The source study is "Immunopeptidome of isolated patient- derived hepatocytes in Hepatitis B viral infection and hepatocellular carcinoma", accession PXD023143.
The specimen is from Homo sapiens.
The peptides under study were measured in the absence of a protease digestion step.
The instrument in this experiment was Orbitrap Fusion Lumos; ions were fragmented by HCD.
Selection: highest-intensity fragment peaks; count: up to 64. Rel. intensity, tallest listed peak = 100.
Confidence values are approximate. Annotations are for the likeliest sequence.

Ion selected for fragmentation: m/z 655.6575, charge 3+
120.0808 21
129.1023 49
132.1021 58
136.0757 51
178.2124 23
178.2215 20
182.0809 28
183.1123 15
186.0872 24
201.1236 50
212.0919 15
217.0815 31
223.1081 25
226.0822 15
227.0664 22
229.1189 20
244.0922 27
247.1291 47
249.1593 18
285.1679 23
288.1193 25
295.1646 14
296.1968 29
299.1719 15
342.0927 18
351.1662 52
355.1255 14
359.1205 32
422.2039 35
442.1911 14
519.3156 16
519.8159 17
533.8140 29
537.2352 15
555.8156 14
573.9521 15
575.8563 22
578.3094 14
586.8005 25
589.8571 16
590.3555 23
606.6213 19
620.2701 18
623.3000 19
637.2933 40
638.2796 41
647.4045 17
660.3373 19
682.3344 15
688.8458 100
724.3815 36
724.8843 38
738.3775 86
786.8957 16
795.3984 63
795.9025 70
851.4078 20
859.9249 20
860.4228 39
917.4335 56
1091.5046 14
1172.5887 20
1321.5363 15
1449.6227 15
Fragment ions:
132.10,y1 +L
247.13,y2 +D
201.12,b2 +LS
1172.59,b11
586.80,b11++
660.34,b12++ +F
688.85,b13++ +G
738.38,b14++ +V
795.40,b15++ +N
859.92,b16++ +E
917.43,b17++ +D
229.12,y2-H2O
183.11,b2-H2O
296.20,b3-H2O
786.90,b15-NH3++
851.41,b16-NH3++
359.12,int NED
120.08,immonium F
795.90,b15++ 13C
860.42,b16++ 13C
Match: LSLAKGDRSEDFGVNEDL 90%
Modifications: none
Monoisotopic mass: 1963.9487 Da
Precursor mass error: +1.0 ppm
Explained intensity: 44%
From protein: Annexin A1 (ANXA1, P04083)
Organism: Homo sapiens
Order not shown by the fragments: L1-S2, L3-D11